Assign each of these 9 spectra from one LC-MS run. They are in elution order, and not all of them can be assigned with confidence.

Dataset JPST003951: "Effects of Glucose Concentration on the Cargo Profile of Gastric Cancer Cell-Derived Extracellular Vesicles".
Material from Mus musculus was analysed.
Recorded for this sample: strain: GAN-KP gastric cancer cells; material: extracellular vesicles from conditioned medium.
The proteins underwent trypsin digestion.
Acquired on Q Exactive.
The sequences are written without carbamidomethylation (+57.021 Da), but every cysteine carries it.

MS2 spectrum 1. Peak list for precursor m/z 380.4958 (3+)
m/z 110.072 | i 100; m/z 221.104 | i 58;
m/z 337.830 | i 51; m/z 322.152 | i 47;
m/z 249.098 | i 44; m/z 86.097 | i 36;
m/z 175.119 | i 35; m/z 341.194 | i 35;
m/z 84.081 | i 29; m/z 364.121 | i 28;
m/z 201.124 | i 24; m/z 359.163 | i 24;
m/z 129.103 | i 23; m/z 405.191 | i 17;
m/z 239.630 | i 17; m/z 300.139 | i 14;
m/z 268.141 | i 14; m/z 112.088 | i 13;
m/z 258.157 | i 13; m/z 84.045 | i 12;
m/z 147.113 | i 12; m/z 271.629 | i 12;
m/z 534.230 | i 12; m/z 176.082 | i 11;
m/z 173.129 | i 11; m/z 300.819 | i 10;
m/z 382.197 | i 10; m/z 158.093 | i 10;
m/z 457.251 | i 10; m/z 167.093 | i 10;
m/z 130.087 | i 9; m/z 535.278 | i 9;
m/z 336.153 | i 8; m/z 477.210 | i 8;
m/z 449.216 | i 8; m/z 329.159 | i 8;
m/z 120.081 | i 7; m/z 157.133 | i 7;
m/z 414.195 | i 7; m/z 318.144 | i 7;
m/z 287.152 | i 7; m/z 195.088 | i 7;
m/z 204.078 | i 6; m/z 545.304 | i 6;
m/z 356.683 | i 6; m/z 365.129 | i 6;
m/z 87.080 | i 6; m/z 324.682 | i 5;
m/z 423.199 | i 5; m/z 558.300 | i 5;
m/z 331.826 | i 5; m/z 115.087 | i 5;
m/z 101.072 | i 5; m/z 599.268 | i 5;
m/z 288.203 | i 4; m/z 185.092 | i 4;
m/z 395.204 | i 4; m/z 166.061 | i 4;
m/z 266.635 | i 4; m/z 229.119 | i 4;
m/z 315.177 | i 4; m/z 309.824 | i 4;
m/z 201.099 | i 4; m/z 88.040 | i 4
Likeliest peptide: (pyro)-QHDLGHM(ox)M(ox)R (0.99)
Precursor error: +0.7 ppm
Assignments: 175.119 (y1); 322.152 (y2); 249.098 (b2); 364.121 (b3); 477.210 (b4); 534.230 (b5); 336.153 (b6^2); 158.093 (y1-NH3); 258.157 (y2-CH4SO); 405.191 (y3-CH4SO); 599.268 (y5-CH4SO); 84.045 (a1); 221.104 (a2); 449.216 (a4); 359.163 (precursor-CH4SO^3); 167.093 (int GH-CO); 195.088 (int GH); 201.124 (int DL-CO); 229.119 (int DL); 423.199 (int HDLG); 86.097 (imm. L/I); 88.040 (imm. D); 101.072 (imm. Q); 110.072 (imm. H); 112.088 (imm. R-NH3)

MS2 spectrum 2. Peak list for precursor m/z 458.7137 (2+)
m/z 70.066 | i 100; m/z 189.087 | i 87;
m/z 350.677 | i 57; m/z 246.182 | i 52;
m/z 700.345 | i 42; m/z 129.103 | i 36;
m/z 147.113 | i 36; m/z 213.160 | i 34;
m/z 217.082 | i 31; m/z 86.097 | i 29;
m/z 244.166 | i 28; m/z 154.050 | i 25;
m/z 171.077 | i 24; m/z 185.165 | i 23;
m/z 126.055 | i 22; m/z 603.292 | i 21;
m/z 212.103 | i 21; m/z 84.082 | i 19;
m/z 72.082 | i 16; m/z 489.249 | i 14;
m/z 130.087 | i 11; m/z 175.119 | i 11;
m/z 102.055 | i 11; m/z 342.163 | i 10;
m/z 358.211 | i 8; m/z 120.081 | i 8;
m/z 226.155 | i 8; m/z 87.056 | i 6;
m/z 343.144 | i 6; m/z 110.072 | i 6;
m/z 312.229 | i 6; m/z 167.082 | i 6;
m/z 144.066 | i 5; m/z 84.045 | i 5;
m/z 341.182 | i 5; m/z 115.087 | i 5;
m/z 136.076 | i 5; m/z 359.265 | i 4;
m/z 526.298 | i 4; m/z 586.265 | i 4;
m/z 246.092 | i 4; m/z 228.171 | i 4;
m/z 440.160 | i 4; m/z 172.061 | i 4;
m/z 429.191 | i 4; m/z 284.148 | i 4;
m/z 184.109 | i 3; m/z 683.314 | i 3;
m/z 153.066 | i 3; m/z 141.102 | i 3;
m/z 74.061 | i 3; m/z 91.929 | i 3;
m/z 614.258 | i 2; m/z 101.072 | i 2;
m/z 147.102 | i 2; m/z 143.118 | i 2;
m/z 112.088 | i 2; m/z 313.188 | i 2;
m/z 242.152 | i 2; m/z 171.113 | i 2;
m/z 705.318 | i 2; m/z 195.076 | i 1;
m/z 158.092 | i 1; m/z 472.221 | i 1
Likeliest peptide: SEPNMNPK (0.99)
Precursor error: +0.9 ppm
Assignments: 147.113 (y1); 244.166 (y2); 358.211 (y3); 489.249 (y4); 603.292 (y5); 700.345 (y6); 350.677 (y6^2); 217.082 (b2); 129.103 (y1-H2O); 130.087 (y1-NH3); 226.155 (y2-H2O); 341.182 (y3-NH3); 472.221 (y4-NH3); 586.265 (y5-NH3); 683.314 (y6-NH3); 342.163 (y6-NH3^2); 189.087 (a2); 184.109 (int PN-CO); 212.103 (int PN); 246.092 (int NM); 343.144 (int PNM); 70.066 (imm. P); 84.045 (imm. E-H2O); 84.082 (imm. K-NH3); 87.056 (imm. N); 102.055 (imm. E)

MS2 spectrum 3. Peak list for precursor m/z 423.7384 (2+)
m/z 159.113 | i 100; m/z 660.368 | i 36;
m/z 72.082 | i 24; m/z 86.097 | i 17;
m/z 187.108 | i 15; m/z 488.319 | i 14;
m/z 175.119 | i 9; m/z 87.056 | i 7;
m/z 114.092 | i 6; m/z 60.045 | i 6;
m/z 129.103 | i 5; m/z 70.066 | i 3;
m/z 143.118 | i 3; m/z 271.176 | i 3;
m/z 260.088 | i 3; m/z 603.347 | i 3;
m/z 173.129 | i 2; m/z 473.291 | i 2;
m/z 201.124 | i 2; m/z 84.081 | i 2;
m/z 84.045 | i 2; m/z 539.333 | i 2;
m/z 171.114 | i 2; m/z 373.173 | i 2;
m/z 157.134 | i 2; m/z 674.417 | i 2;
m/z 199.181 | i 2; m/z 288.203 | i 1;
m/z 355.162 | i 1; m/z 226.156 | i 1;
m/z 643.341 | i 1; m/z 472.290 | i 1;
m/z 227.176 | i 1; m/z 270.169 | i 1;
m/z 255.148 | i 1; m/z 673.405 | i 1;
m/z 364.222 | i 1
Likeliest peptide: SVGDSLLR (0.99)
Precursor error: +1.8 ppm
Assignments: 175.119 (y1); 288.203 (y2); 488.319 (y4); 603.347 (y5); 660.368 (y6); 187.108 (b2); 271.176 (y2-NH3); 643.341 (y6-NH3); 60.045 (a1); 159.113 (a2); 173.129 (int SL-CO); 199.181 (int LL-CO); 201.124 (int SL); 227.176 (int LL); 260.088 (int GDS); 373.173 (int GDSL); 72.082 (imm. V); 86.097 (imm. L/I)

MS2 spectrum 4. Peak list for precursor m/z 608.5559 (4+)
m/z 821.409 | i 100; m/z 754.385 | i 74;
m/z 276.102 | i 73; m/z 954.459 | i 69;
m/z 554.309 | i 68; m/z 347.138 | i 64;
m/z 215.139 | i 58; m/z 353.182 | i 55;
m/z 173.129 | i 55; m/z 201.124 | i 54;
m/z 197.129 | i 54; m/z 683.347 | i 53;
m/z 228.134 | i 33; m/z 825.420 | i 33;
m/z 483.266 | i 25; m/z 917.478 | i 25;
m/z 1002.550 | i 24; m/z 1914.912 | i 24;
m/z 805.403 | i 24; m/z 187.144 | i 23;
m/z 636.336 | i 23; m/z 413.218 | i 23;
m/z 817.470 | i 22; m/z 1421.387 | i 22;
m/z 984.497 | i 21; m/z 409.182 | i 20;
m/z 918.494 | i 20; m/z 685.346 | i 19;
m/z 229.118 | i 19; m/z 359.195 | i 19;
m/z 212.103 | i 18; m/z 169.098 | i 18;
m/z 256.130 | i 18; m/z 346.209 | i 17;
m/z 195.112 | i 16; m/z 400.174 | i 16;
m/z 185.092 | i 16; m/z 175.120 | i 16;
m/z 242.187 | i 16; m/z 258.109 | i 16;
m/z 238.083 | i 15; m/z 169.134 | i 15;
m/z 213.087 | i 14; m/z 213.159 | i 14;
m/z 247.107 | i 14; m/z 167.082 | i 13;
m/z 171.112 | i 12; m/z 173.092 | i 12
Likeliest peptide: M(ox)QAFSPASSKVDLVEAAEAHAQK (0.90)
Precursor error: +3.9 ppm
Assignments: 346.209 (y3); 483.266 (y4); 554.309 (y5); 683.347 (y6); 754.385 (y7); 825.420 (y8); 413.218 (y8^2); 954.459 (y9); 276.102 (b2); 347.138 (b3); 917.478 (y18-NH3^2); 212.103 (b2-CH4SO); 256.130 (int SPA); 409.182 (int AEAH)

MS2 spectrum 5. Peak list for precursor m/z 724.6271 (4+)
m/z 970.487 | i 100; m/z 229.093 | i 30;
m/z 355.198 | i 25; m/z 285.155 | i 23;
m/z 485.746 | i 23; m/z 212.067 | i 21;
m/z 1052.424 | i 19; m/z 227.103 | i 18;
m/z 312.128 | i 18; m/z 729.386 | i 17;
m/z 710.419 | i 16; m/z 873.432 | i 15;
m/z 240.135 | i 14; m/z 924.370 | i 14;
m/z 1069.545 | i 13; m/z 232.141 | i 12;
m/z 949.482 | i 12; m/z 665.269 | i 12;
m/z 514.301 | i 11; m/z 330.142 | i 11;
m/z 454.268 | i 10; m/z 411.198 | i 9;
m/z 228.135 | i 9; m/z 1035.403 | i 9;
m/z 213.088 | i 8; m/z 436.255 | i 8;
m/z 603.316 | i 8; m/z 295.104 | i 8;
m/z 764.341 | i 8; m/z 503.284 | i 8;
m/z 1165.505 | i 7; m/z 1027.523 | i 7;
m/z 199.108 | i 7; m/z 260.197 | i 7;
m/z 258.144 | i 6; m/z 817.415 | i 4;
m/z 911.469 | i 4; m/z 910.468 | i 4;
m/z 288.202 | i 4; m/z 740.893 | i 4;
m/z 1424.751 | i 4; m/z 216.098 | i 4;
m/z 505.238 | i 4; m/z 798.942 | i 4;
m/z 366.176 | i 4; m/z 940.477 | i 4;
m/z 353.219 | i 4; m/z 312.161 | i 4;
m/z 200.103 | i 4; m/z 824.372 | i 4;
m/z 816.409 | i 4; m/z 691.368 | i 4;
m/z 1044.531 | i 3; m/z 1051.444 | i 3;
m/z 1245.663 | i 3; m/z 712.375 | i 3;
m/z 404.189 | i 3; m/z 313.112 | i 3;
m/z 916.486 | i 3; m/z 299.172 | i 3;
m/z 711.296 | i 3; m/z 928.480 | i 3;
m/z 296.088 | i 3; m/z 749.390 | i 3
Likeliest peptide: NNTVQALEKPDVYPEKVPGSPENELK (0.90)
Precursor error: +4.5 ppm
Assignments: 260.197 (y2); 503.284 (y4); 729.386 (y6); 816.409 (y7); 873.432 (y8); 970.487 (y9); 485.746 (y9^2); 1069.545 (y10); 712.375 (y13^2); 949.482 (y17^2); 229.093 (b2); 330.142 (b3); 940.477 (y17-H2O^2); 212.067 (b2-NH3); 312.128 (b3-H2O); 313.112 (b3-NH3); 411.198 (b4-H2O); 199.108 (int PE-CO); 200.103 (int QA); 213.088 (int PD); 216.098 (int NT); 227.103 (int PE); 228.135 (int VQ); 240.135 (int EK-H2O); 258.144 (int EK); 299.172 (int VQA); 355.198 (int EKP); 454.268 (int PEKV)

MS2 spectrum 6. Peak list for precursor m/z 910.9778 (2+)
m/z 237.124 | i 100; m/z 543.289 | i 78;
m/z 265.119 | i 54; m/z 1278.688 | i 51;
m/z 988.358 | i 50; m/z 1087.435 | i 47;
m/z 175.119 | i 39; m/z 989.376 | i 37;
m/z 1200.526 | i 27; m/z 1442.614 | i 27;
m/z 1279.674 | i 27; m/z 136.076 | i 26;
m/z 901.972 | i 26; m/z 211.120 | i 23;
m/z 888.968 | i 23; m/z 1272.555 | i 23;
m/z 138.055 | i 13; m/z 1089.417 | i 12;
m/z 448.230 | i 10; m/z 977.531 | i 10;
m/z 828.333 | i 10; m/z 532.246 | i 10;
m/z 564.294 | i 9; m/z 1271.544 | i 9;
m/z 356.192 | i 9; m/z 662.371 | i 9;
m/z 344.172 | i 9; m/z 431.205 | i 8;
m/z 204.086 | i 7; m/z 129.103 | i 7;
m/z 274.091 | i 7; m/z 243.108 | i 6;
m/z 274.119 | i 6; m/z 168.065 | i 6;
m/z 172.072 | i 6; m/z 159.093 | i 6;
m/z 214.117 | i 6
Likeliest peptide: ARVTDATETTITISWR (0.90)
Precursor error: -1.0 ppm
Assignments: 175.119 (y1); 448.230 (y3); 662.371 (y5); 977.531 (y8); 1278.688 (y11); 543.289 (b5); 344.172 (y2-NH3); 431.205 (y3-NH3); 211.120 (b2-NH3); 901.972 (precursor-H2O^2); 159.093 (imm. W)

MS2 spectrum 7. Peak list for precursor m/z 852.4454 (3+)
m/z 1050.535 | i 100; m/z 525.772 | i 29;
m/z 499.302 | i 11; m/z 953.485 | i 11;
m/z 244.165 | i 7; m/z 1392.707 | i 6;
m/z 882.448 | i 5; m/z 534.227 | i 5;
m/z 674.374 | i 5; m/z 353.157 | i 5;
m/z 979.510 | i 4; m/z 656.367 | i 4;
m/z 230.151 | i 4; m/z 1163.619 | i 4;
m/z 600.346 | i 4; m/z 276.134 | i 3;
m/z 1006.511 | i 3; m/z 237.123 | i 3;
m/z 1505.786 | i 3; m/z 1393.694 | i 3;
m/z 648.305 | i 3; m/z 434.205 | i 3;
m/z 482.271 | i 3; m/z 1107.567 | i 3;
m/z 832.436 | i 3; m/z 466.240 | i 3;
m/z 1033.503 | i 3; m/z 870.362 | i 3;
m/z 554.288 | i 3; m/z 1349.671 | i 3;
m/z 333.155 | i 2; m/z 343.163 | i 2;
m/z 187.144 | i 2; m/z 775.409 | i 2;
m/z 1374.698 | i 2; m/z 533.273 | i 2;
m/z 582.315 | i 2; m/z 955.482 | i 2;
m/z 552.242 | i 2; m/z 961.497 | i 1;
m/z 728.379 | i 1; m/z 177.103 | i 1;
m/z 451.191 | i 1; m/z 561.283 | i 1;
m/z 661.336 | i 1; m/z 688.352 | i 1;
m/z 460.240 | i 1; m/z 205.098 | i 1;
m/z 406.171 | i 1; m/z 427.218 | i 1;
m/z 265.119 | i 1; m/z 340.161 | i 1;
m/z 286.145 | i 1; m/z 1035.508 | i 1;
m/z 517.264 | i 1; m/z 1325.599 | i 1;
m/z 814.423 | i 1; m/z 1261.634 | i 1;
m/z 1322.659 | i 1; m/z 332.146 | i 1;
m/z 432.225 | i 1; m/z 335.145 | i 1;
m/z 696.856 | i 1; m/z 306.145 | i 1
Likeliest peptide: ALDREEQSEISLTLTALDGGSPPR (0.35); else none of these (0.65)
Assignments: 343.163 (y7^2); 1050.535 (b20^2); 953.485 (y10-NH3)

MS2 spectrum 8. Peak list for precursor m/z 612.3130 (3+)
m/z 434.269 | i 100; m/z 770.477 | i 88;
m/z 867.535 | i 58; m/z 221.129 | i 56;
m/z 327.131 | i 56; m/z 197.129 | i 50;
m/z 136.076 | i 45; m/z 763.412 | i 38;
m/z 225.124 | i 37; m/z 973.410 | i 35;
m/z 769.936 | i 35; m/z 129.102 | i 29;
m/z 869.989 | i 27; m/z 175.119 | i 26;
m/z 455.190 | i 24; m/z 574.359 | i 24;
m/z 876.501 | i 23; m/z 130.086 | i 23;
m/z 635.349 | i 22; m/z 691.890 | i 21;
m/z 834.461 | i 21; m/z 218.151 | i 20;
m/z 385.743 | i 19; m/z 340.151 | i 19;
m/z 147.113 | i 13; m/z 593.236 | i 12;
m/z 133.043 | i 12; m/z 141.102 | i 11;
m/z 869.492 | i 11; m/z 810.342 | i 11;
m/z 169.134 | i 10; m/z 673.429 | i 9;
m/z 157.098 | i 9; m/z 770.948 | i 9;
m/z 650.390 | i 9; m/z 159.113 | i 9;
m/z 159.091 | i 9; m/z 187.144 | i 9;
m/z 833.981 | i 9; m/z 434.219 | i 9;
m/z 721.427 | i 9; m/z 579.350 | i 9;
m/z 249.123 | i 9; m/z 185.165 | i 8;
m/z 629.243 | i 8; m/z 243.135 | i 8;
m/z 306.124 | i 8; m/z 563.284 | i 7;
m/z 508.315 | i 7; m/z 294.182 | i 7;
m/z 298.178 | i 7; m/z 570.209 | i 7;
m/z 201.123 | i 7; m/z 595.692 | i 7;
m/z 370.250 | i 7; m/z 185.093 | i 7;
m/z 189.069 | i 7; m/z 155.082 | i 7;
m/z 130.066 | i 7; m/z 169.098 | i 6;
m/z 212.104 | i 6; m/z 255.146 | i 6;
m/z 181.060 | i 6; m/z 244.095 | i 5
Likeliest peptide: (pyro)-QLDPGGDQSSPPVTLAAAK (0.90)
Precursor error: +3.4 ppm
Assignments: 147.113 (y1); 218.151 (y2); 574.359 (y6); 673.429 (y7); 770.477 (y8); 385.743 (y8^2); 867.535 (y9); 434.269 (y9^2); 225.124 (b2); 340.151 (b3); 129.102 (y1-H2O); 130.086 (y1-NH3); 201.123 (y2-NH3); 197.129 (a2); 212.104 (int PGG); 294.182 (int PPV); 298.178 (int PVT); 327.131 (int DPGG); 455.190 (int PGGDQ); 508.315 (int PPVTL); 579.350 (int PPVTLA)

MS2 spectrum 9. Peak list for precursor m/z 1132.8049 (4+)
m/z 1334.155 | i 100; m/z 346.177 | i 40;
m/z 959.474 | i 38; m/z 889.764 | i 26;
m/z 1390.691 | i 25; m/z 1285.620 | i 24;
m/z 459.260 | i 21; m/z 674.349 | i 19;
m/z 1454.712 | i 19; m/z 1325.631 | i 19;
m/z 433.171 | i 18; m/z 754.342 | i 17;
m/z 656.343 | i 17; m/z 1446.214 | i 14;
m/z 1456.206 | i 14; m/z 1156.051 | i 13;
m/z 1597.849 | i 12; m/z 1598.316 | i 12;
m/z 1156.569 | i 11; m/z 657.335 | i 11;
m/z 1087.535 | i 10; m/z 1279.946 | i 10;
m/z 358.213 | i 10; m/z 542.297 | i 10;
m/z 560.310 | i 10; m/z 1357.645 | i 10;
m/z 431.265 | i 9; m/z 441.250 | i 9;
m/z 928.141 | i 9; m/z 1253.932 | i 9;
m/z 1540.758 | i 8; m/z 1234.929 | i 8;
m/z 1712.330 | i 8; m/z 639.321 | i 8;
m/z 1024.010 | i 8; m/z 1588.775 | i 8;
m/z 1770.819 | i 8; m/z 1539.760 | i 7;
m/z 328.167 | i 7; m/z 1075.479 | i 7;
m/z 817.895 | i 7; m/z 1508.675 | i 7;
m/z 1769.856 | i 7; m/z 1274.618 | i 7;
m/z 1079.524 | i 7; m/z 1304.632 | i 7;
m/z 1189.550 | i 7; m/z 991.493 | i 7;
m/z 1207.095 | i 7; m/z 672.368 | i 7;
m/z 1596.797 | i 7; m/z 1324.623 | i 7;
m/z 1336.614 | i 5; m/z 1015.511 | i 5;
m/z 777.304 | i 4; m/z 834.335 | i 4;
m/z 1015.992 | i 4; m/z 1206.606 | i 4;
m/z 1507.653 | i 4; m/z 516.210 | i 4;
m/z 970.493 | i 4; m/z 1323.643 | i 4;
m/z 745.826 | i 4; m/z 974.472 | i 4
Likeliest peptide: TPFITNPGYDTENGIQLPGTTHQQPSVGQQMIFEEHGFRR (0.85); else none of these (0.15)
Precursor error: +5.3 ppm
Assignments: 672.368 (y5); 817.895 (y13^2); 959.474 (y16^2); 1087.535 (y18^2); 1156.051 (y19^2); 1206.606 (y20^2); 1285.620 (y22^2); 1334.155 (y23^2); 889.764 (y23^3); 1390.691 (y24^2); 1454.712 (y25^2); 1539.760 (y27^2); 1596.797 (y28^2); 1323.643 (y35^3); 346.177 (b3); 459.260 (b4); 560.310 (b5); 674.349 (b6); 991.493 (b9); 1336.614 (b12); 1507.653 (b14); 1304.632 (y10-NH3); 1325.631 (y23-NH3^2); 1446.214 (y25-NH3^2); 328.167 (b3-H2O); 441.250 (b4-H2O); 542.297 (b5-H2O); 656.343 (b6-H2O); 657.335 (b6-NH3); 974.472 (b9-NH3); 1189.550 (b11-H2O); 431.265 (a4); 358.213 (int PFI); 433.171 (int PGYD)